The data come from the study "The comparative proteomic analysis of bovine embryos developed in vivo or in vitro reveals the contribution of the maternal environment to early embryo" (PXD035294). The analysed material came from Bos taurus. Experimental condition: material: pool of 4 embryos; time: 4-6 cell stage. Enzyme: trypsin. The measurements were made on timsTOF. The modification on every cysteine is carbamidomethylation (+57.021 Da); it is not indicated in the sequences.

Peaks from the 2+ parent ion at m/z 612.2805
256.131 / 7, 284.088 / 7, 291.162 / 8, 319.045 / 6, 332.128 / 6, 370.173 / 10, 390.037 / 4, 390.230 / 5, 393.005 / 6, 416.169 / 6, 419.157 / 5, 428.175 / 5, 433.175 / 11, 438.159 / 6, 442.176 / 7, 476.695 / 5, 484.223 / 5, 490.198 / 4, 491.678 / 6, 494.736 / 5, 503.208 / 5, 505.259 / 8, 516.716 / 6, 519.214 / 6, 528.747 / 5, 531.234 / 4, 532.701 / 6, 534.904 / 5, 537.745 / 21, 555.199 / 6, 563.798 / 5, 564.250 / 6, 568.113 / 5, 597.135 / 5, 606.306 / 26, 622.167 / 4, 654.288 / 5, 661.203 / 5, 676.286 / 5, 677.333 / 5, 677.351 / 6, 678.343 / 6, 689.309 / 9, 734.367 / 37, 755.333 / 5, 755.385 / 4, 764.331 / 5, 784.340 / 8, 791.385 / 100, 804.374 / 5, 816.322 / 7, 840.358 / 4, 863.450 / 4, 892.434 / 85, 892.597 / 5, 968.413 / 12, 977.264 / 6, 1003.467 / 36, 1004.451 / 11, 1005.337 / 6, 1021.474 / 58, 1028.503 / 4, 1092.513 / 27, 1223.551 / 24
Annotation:
291.162 y3 +SGK
390.230 y4 +V
505.259 y5 +D
606.306 y6 +T
677.351 y7 +A
734.367 y8 +G
791.385 y9 +G
892.434 y10 +T
1021.474 y11 +E
1092.513 y12 +A
332.128 b3 +MAE
433.175 b4 +T
490.198 b5 +G
1003.467 y11-H2O
1004.451 y11-NH3
816.322 b9-H2O
1223.551 precursor
Peptide candidates:
* MAETGGATDVSGK (confidence 0.99)
Monoisotopic mass: 1222.5500 Da
Error: -2.9 ppm
Share of listed intensity explained: 62%
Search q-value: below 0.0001
Source protein: Poly [ADP-ribose] polymerase (PARP1, A0A3Q1MVZ1)
Protein positions: 88-100
Protein's organism: Bos taurus